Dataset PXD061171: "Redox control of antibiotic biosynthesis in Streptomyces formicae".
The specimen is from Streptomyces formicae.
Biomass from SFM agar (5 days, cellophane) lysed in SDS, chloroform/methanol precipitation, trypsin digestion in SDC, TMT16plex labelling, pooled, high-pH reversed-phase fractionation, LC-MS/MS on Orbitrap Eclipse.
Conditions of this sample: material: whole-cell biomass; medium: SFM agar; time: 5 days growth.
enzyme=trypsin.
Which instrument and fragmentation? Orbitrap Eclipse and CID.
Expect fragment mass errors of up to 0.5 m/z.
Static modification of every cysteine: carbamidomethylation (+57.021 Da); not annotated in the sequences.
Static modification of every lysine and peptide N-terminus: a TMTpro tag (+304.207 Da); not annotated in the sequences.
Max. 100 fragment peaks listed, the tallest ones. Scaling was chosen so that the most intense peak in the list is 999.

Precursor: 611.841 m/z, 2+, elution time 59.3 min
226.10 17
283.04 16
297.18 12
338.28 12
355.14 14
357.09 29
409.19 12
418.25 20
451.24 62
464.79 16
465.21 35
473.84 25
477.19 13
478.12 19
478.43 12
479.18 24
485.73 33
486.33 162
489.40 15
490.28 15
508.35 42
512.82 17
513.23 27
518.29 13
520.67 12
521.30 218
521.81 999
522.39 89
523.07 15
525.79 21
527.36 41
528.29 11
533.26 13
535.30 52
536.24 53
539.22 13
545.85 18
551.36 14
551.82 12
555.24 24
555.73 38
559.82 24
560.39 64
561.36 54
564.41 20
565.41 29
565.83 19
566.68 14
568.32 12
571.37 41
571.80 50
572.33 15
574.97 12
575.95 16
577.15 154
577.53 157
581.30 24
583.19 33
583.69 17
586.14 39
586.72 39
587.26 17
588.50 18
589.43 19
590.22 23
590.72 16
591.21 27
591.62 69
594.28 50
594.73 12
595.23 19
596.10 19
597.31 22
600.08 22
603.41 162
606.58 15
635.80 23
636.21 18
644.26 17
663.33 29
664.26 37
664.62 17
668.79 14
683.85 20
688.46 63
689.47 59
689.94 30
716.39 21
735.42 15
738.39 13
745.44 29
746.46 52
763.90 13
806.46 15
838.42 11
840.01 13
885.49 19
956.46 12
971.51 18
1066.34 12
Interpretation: IAAQGPQAY
ID confidence: favoured, 65%
Other possibilities: something unlisted (outside chance, 35%)
Observed mass: 1221.667 Da
Labelled peaks:
ion	m/z
y5	535.30
y6	663.33
b3	560.39
b4	688.46
b5	745.44
y7-H2O	716.39